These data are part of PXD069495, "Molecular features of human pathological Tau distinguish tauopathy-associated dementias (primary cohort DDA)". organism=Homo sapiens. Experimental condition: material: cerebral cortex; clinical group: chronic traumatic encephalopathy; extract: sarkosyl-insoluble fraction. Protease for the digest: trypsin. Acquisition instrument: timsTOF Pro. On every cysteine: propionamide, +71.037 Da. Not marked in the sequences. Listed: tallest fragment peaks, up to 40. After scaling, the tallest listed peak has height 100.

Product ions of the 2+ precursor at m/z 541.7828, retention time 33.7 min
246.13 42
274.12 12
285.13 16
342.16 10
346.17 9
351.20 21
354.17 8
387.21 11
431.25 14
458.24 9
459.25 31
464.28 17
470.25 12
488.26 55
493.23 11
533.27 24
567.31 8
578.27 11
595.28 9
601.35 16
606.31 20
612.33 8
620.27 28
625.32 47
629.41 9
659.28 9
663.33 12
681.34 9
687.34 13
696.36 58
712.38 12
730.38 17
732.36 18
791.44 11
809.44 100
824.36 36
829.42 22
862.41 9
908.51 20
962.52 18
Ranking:
* CVLAHHFGK: confident
PTMs: only the fixed ones | Precursor mass error: +1.8 ppm | Matched intensity: 62% | Backbone bonds with an ion: 6 of 8 | Organism: Homo sapiens | Observed mass: 1081.551 Da | Residues the ladder does not order: F7-K9
Peak assignments: 809.44 is y7; 696.36 is y6; 488.26 is y4; 625.32 is y5; 246.13 is a2; 459.25 is int. LAHH; 533.27 is prec-NH3++; 351.20 is y3; 908.51 is y8; 732.36 is b6; 285.13 is int. HF; 470.25 is y4-H2O; 274.12 is b2; 387.21 is b3; 493.23 is int. AHHF; 342.16 is int. HFG; 346.17 is int. AHH; 458.24 is b4